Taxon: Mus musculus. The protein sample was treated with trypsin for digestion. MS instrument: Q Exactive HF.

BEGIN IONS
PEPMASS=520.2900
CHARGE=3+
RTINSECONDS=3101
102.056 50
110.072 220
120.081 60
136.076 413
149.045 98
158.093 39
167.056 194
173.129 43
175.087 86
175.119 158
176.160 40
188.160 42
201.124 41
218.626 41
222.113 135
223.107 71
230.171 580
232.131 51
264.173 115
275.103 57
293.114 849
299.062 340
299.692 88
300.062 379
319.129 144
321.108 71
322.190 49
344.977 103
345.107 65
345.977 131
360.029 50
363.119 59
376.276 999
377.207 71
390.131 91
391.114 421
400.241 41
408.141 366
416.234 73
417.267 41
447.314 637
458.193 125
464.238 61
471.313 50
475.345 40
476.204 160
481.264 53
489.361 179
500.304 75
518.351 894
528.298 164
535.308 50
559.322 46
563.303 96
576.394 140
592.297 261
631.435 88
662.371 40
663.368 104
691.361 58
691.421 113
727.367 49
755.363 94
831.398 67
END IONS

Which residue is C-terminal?
The residue is lysine (K).

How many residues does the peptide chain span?
A total of 9 residues.

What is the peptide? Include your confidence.
[TMT6plex]-M[Oxidation]SQYLDSLK[TMT6plex]
Reliability: secure

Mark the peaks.
immonium Y at 136.076, cleaved tag at 230.171, y(1) at 376.276, b(1) at 377.207, b(2)-CH4SO at 400.241, b(2) at 464.238, y(2) at 489.361, b(3)-CH4SO at 528.298, y(3) at 576.394, b(3) at 592.297, b(4)-CH4SO at 691.361, y(4) at 691.421, a(4) at 727.367, b(4) at 755.363

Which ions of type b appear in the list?
b1, b2, b3 and b4.

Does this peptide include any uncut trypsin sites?
None present.